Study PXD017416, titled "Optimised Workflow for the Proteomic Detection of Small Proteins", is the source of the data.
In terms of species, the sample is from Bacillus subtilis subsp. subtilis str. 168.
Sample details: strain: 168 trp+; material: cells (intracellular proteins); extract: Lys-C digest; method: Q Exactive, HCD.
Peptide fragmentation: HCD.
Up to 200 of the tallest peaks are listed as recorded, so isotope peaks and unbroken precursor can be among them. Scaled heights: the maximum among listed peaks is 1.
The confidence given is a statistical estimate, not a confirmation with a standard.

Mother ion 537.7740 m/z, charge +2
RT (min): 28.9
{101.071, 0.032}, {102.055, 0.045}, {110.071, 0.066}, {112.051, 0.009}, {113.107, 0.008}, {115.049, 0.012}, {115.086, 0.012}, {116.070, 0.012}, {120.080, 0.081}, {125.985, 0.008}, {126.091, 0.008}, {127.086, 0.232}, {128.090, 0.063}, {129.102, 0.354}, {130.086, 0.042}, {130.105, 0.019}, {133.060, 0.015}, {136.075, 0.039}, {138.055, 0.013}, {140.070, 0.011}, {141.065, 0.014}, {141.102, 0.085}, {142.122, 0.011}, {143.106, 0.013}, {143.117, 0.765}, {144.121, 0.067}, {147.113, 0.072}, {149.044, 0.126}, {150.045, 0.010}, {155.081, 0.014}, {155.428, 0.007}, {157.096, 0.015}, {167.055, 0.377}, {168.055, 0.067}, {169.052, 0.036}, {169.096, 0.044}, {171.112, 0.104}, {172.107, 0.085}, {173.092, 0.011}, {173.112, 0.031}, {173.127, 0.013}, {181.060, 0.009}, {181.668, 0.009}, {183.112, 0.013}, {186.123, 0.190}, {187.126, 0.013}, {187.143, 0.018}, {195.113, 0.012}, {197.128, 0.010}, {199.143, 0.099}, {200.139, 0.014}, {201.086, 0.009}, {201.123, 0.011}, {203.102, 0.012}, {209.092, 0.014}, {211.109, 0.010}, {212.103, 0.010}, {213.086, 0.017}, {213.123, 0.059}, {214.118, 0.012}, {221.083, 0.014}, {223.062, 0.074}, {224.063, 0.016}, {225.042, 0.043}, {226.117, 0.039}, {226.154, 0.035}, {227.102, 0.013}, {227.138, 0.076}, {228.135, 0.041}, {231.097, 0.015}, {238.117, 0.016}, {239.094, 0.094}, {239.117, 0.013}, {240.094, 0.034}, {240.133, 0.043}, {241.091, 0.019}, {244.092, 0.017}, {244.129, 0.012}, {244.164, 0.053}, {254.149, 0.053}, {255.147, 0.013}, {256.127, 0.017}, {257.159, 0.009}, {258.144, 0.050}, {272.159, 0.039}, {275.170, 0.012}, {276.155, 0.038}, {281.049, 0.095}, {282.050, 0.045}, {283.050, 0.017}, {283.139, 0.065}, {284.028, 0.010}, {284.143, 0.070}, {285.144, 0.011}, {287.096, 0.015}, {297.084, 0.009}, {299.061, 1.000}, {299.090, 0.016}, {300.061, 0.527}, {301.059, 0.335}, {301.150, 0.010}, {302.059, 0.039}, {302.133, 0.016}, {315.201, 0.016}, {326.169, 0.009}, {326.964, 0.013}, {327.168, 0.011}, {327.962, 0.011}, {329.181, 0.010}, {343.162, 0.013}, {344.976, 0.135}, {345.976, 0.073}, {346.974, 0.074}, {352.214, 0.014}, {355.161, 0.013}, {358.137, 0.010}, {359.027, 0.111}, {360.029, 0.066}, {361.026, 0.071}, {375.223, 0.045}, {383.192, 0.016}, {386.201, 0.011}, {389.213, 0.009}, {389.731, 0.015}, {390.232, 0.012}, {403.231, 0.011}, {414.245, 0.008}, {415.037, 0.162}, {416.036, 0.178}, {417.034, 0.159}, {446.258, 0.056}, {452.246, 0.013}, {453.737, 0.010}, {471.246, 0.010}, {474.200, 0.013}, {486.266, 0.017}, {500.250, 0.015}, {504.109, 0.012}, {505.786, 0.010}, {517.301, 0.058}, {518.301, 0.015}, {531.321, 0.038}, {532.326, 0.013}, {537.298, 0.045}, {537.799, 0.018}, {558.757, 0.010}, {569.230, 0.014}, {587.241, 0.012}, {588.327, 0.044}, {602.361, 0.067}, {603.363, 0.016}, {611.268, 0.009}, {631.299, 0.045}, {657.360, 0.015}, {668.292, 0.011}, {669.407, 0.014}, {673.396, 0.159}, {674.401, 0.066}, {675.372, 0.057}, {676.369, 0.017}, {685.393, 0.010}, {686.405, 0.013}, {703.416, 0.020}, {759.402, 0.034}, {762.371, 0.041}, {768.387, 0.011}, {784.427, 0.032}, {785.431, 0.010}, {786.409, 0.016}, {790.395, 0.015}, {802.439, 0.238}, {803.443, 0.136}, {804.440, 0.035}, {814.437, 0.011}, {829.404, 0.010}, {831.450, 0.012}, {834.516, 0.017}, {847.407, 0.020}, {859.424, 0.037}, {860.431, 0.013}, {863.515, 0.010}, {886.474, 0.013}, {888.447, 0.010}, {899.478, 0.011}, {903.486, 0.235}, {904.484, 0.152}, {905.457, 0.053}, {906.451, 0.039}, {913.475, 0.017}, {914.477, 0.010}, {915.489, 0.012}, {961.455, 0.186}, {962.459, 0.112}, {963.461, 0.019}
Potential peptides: {"IGGGDSAAAVEK": "99%"}
PTMs: none | Error: -1.7 ppm | Bond coverage: 11 of 11 | Source protein: Phosphoglycerate kinase (pgk, P40924) | Protein positions: 348-359 | Cleavage: one end was not made by the enzyme | Residues whose order the peaks leave open: none
Annotated peaks:
imm(E)	102.055
y1-H2O	129.102
y1-NH3	130.086
y1-H2O M+1	130.105
a2	143.117
a2 M+1	144.121
y1	147.113
b2	171.112
a3	200.139
b3	228.135
y2-H2O	258.144
y2	276.155
y7-H2O++	329.181
y3	375.223
y4	446.258
y5	517.301
y5 M+1	518.301
y6	588.327
b8-H2O	611.268
y7-H2O	657.360
y7	675.372
y7 M+1	676.369
y8	790.395
y9-H2O	829.404
y9	847.407
y11	961.455
y11 M+1	962.459
y11 M+2	963.461